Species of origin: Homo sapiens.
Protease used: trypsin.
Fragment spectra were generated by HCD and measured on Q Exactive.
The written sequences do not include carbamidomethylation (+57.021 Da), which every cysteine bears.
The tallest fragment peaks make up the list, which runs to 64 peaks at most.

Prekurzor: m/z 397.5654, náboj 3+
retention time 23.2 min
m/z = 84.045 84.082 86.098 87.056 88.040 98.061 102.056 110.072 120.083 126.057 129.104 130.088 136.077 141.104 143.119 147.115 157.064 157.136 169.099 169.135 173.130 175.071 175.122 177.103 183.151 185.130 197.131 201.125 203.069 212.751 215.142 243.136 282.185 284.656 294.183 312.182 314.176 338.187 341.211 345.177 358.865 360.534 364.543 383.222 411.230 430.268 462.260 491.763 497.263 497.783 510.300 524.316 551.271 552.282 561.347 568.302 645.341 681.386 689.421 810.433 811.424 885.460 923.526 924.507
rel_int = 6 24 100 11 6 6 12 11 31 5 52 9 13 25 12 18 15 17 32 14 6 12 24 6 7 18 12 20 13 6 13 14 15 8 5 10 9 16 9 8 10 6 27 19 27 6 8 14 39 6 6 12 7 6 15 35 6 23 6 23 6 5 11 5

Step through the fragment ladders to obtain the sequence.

Neutral precursor mass: 1189.674 Da, from m/z 397.5654 at charge 3+.

The y series goes from the C-terminus, and its starting value is water plus a proton (19.018):
y1 175.122: +156.104 = R
y2 312.182: +137.060 = H
y3 383.222: +71.040 = A
y4 497.263: +114.041 = N
y5 568.302: +71.039 = A
y6 681.386: +113.084 = L/I
y7 810.433: +129.047 = E
y8 923.526: +113.093 = L/I
Subtracting the last y ion from MH+: 267.16 = unidentified residues

The b-ion series, read from the N-terminus, with a start of 1.007 (one proton):
b2 197.131: +196.124 = a mass that would fit P + V
b(n) 510.300: +313.169 = unidentified residues

The complement of y 923.526 lies 71.03 from b 197.131: A

These singly charged ions give only part of the sequence: <196.124>ALELANAHR. Each L may be isoleucine.

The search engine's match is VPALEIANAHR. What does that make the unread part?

VP weighs 196.121, for the gap of 196.124.
Peptide mass: 1189.657 Da (calculated).

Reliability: secure
Identified fragments: 86.098 is imm. L/I; 497.263 is y4; 568.302 is y5; 364.543 is y10+++; 411.230 is int(PALE); 175.122 is y1; 810.433 is y7; 681.386 is y6; 383.222 is y3; 282.185 is int(PAL); 169.135 is a2; 197.131 is b2; 524.316 is int(PALEI); 102.056 is imm. E; 87.056 is imm. N; 923.526 is y8; 110.072 is imm. H; 312.182 is y2; 314.176 is int(ALE); 462.260 is y8++; 284.656 is y5++; 551.271 is y5-NH3; 84.045 is imm. E-H2O; 497.783 is y9++; 510.300 is b5